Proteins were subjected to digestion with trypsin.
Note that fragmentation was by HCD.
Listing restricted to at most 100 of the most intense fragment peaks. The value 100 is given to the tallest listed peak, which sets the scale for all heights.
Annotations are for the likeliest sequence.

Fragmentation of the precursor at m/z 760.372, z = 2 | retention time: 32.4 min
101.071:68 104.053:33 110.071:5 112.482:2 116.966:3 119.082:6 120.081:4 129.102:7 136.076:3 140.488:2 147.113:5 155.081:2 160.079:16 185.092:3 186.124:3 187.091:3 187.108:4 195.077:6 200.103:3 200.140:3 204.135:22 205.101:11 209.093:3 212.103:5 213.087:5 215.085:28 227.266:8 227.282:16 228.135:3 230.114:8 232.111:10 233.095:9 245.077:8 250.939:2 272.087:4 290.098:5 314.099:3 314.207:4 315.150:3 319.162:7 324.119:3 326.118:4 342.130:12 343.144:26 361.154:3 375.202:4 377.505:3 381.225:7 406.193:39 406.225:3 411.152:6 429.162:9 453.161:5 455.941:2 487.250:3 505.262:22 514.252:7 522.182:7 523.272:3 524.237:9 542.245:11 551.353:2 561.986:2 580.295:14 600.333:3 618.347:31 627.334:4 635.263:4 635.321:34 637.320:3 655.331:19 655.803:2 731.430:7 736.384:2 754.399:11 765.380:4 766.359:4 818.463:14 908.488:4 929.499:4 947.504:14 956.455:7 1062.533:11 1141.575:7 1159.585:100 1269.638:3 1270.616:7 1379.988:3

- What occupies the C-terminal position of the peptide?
  Lysine, K.

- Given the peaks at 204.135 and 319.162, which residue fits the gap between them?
  The residue mass of aspartate (D) is 115.027, which matches the gap of 115.027.

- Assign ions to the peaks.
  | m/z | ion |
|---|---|
| 147.113 | y(1) +K |
| 204.135 | y(2) +G |
| 319.162 | y(3) +D |
| 406.193 | y(4) +S |
| 505.262 | y(5) +V |
| 618.347 | y(6) +L |
| 731.430 | y(7) +I |
| 818.463 | y(8) +S |
| 947.504 | y(9) +E |
| 1062.533 | y(10) +D |
| 1159.585 | y(11) +P |
| 580.295 | y(11)++ |
| 233.095 | b(2) +MT |
| 361.154 | b(3) +Q |
| 129.102 | y(1)-H2O |
| 186.124 | y(2)-H2O |
| 187.108 | y(2)-NH3 |
| 487.250 | y(5)-H2O |
| 600.333 | y(6)-H2O |
| 929.499 | y(9)-H2O |
| 1141.575 | y(11)-H2O |
| 1269.638 | y(12)-H2O |
| 1270.616 | y(12)-NH3 |
| 635.321 | y(12)-H2O++ |
| 215.085 | b(2)-H2O |
| 343.144 | b(3)-H2O |
| 205.101 | a(2) |
| 185.092 | internal-PD-CO |
| 212.103 | internal-TQ-H2O |
| 213.087 | internal-PD |
| 230.114 | internal-TQ |
| 245.077 | internal-DE |
| 314.207 | internal-SIL |
| 324.119 | internal-PDE-H2O |
| 342.130 | internal-PDE |
| 429.162 | internal-PDES |
| 542.245 | internal-PDESI |
| 655.331 | internal-PDESIL |
| 101.071 | imm Q |
| 104.053 | imm M |

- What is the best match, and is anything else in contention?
  MTQPDESILVSDGK
Confidence in the match: 0.99
Close rivals: none in contention

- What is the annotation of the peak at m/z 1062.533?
  Peak at m/z 1062.533, assigned y(10): the last 10 residues (DESILVSDGK), charge 1+.